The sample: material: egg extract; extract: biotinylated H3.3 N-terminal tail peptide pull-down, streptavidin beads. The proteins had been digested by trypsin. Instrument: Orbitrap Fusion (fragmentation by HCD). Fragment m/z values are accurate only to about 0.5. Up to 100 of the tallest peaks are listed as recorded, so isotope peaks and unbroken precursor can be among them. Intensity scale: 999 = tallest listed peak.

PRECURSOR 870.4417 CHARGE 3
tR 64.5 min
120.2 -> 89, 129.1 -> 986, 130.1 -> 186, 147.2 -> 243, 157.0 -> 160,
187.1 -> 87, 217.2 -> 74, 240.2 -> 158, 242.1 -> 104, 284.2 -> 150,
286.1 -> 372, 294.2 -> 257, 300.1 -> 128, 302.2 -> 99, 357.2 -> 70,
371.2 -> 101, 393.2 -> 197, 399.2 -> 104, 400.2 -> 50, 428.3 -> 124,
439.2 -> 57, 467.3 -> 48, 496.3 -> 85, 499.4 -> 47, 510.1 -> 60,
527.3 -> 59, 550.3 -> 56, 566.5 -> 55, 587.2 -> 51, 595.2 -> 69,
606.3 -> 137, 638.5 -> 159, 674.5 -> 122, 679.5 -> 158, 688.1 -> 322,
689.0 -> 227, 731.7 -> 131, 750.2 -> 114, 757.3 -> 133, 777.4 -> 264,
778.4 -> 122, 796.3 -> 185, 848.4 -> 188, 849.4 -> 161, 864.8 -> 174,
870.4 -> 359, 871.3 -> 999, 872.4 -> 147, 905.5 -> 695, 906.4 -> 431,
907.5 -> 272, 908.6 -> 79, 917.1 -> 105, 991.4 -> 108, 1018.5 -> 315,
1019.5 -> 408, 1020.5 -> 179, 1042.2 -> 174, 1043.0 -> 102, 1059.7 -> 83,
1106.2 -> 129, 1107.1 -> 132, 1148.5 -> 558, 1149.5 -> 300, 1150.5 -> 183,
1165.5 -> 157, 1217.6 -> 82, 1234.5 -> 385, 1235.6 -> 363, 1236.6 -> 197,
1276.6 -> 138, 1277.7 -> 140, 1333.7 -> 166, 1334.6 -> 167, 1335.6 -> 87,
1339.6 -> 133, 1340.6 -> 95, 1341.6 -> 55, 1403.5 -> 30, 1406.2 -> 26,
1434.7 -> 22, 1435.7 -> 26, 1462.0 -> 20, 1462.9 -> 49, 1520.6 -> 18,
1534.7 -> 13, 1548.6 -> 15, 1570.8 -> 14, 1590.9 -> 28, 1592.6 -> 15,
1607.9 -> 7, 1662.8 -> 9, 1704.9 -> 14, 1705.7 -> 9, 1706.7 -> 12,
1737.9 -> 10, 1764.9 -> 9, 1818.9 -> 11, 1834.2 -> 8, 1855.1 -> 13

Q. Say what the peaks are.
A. 147.2 = y1 +K; 294.2 = y2 +F; 393.2 = y3 +V; 606.3 = y6 +GGV; 777.4 = y8 +GN; 848.4 = y9 +A; 905.5 = y10 +G; 1018.5 = y11 +L; 1234.5 = y13 +SE; 1333.7 = y14 +V; 1590.9 = y16 +EK; 1737.9 = y17 +F; 1042.2 = y20++ +DDD; 1106.2 = y21++ +K; 157.0 = b2 +VG; 286.1 = b3 +E; 399.2 = b4 +L; 527.3 = b5 +K; 757.3 = b7 +DD; 1019.5 = b9 +DF; 1148.5 = b10 +E; 1276.6 = b11 +K; 1704.9 = b15; 917.1 = b17++ +GA; 1059.7 = b21++; 1217.6 = y13-NH3; 679.5 = b12-H2O++; 499.4 = a5; 991.4 = a9; 1434.7 = a13; 129.1 = a2 or y1-H2O; 688.1 = b12++ or b20+++; 796.3 = b14++ or y16++; 864.8 = p-H2O+++; 778.4 = y8 iso1; 906.4 = y10 iso1; 1020.5 = b9 iso1; 1149.5 = b10 iso1; 1235.6 = y13 iso1; 1277.7 = b11 iso1; 1334.6 = y14 iso1; 1705.7 = b15 iso1

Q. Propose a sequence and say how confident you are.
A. VGELKDDDFEKVSELGAGNGGVVFK
Est. probability: 99%
Also possible: none found